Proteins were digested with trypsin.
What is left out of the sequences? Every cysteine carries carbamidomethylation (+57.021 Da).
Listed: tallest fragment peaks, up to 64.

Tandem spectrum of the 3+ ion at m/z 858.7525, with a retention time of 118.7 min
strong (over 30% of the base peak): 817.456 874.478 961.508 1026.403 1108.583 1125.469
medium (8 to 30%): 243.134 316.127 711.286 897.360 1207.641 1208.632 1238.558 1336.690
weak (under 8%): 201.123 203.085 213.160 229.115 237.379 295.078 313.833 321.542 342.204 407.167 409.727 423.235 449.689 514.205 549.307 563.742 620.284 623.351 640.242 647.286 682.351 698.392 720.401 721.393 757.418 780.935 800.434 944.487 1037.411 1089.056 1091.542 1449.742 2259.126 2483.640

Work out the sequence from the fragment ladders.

The precursor has m/z 858.7525 and charge 3+, which gives a neutral mass of 2573.236 Da.

For the y series, read from the C-terminus and start from water plus a proton (19.018):
y? 423.235: +404.217 = an open gap
y? 623.351: +200.116 = maybe L/I + S, or T + V; order not shown
y? 720.401: +97.050 = P
y? 817.456: +97.055 = P
y? 874.478: +57.022 = G
y? 961.508: +87.030 = S
y? 1108.583: +147.075 = F
y? 1207.641: +99.058 = V
y? 1336.690: +129.049 = E
Gap from the last y ion to MH+: 1237.55 = an open gap

b series, read from the N-terminus, starting from a proton (1.007):
b2 295.078: +294.071 = maybe M(+15.99) + M(+15.99)
b? 640.242: +345.164 = an open gap
b? 711.286: +71.044 = A
b? 897.360: +186.074 = W
b? 1026.403: +129.043 = E
b? 1125.469: +99.066 = V
b? 1238.558: +113.089 = L/I

Sequence with mass gaps: (294.071 Da)(345.164 Da)AWEVLEVFSGPP(200.116 Da)(404.217 Da). L stands for leucine or isoleucine, which have the same mass.

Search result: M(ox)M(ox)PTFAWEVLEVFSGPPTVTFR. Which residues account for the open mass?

294.071 = M(ox)M(ox) (calculated 294.071)
345.164 = PTF (calculated 345.169)
200.116 = TV (calculated 200.116)
404.217 = TFR (calculated 404.217)
Its calculated mass is 2573.233 Da, and the precursor gives 2573.236.

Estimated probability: 99%
Marked peaks:
201.123,internal-TV
213.160,internal-VL
243.134,internal-LE
295.078,b2
316.127,internal-WE
342.204,internal-EVL
423.235,y3
623.351,y5
640.242,b5
647.286,b6-CH4SO
711.286,b6
720.401,y6
800.434,y7-NH3
817.456,y7
874.478,y8
897.360,b7
944.487,y9-NH3
961.508,y9
1026.403,b8
1091.542,y10-NH3
1108.583,y10
1125.469,b9
1207.641,y11
1238.558,b10
1336.690,y12